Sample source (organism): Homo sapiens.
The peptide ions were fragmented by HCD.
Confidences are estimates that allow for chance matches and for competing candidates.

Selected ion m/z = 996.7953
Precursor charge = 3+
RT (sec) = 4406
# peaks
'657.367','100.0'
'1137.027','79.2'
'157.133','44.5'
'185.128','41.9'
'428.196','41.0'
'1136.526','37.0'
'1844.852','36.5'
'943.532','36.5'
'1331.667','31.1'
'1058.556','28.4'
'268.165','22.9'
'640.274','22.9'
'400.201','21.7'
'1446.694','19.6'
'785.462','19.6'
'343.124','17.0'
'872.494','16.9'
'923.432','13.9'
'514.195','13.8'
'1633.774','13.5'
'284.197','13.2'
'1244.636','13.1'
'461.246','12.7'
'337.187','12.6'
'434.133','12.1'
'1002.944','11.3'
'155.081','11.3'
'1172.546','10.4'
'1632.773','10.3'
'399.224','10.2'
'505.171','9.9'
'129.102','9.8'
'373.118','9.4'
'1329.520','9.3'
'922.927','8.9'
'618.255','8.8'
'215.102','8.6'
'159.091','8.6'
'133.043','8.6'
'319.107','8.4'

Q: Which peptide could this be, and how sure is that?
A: ALVDSC(+57.02)APGLC(+57.02)PDWDSWDASKPVTNAR [very high, 99%]

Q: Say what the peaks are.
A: 461.246 -> y4, 657.367 -> y6, 785.462 -> y7, 872.494 -> y8, 943.532 -> y9, 1058.556 -> y10, 1244.636 -> y11, 1331.667 -> y12, 1446.694 -> y13, 1632.773 -> y14, 1844.852 -> y16, 922.927 -> y16++, 1002.944 -> y17++, 1136.526 -> y20++, 185.128 -> b2, 284.197 -> b3, 399.224 -> b4, 157.133 -> a2, 155.081 -> int. PG, 215.102 -> int. VD, 268.165 -> int. PGL, 319.107 -> int. SC(+57.02)A, 373.118 -> int. C(+57.02)PD, 428.196 -> int. PGLC(+57.02), 434.133 -> int. DSC(+57.02)A, 514.195 -> int. PDWD, 640.274 -> int. PGLC(+57.02)PD, 133.043 -> immonium C(cam), 159.091 -> immonium W, 923.432 -> y16++ iso1, 1137.027 -> y20++ iso1, 1633.774 -> y14 iso1